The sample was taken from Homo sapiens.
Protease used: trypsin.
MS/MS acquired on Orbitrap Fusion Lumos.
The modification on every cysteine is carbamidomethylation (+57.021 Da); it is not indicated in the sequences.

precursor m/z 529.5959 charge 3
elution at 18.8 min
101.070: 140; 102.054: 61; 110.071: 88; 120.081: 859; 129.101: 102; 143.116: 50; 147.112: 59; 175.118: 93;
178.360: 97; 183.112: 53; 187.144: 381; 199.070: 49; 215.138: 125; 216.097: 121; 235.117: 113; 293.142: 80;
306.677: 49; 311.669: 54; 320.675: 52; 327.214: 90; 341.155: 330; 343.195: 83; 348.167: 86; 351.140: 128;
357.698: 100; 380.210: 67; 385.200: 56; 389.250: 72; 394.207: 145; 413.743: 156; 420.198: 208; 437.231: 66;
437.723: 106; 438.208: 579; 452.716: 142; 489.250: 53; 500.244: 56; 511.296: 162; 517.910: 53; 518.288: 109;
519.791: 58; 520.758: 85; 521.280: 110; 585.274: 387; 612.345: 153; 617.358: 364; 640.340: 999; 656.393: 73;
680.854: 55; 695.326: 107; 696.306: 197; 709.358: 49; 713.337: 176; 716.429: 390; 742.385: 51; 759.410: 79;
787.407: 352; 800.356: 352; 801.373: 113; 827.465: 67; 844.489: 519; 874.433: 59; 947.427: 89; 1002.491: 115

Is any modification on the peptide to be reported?
None to report.

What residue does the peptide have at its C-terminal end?
Residue: glutamine (Q).

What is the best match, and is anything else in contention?
GRLPSEFSQFPHGQ
Conf.: near certain

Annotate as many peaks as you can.
y3 (341.155), y4 (438.208), y5 (585.274), y5 2+ (293.142), y6 (713.337), y7 (800.356), y8 (947.427), b3 (327.214), b5 (511.296), b6 (640.340), b6 2+ (320.675), b7 (787.407), b7 2+ (394.207), b8 (874.433), b8 2+ (437.723), b9 (1002.491), y4-H2O (420.198), y6-NH3 (696.306), b6-H2O 2+ (311.669), b7-H2O 2+ (385.200), a6 (612.345), a7 (759.410), SQ internal (216.097), PH internal (235.117), Q immonium (101.070), E immonium (102.054), H immonium (110.071), F immonium (120.081)

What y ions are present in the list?
y3, y4, y5, y6, y7 and y8.

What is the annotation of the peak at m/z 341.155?
m/z 341.155: y3, the last 3 residues (HGQ), charge 1+.

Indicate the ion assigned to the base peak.
The peak at m/z 640.340 comes from b6, that is, the first 6 residues (GRLPSE), charge 1+.

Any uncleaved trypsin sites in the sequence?
Missed after R2; count 1.